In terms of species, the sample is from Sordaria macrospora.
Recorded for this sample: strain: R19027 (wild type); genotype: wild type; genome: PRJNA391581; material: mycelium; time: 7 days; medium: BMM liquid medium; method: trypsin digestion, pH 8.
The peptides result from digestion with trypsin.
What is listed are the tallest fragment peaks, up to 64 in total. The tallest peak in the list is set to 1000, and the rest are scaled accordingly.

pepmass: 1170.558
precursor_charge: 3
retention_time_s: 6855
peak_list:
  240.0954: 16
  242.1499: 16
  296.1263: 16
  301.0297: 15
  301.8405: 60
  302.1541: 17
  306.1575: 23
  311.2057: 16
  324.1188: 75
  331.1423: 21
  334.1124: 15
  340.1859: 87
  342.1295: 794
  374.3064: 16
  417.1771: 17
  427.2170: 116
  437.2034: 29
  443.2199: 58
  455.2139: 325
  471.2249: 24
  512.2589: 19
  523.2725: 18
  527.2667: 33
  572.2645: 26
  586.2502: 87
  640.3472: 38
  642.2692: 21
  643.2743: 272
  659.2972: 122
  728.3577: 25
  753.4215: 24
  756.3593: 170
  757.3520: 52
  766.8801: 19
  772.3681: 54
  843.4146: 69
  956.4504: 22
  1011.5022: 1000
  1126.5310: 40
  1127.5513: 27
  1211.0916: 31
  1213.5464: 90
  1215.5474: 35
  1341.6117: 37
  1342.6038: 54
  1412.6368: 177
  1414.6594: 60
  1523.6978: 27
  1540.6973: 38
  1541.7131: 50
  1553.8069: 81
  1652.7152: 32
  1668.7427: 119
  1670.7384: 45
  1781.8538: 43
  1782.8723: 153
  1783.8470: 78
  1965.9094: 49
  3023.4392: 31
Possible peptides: {"DPEIMGIMSDPVMQAILQQAQSDPAALSEHMR": "99%"}
PTMs: none | Formula: C147H241N41O50S4 | Monoisotopic mass: 3508.6459 Da | Share of listed intensity explained: 82% | Protein: STI1 domain-containing protein (SMACR_01394, A0A8S8ZUE7) | Location: 524-555 | Precursor neutral mass: 3508.652 Da
Identified fragments:
1011.50	y9
342.13	b3
455.21	b4
643.27	b6
1412.64	y13
756.36	b7
659.30	y5
1668.74	y15
427.22	a4
1213.55	y11
586.25	b5
340.19	int PEI
324.12	b3-H2O
843.41	y7
443.22	y3
1342.60	y12 M+1
772.37	y6
1541.71	y14 M+1
1781.85	y16
1126.53	y10
1540.70	y14
640.35	int PVMQAI
1341.61	y12
527.27	int PVMQA
1211.09	y22 2+
437.20	b4-H2O
1523.70	y14-NH3
572.26	y4
728.36	a7
471.22	int PEIM
306.16	y2
331.14	int MQA
642.27	y5-NH3
302.15	int IMG
242.15	int LQ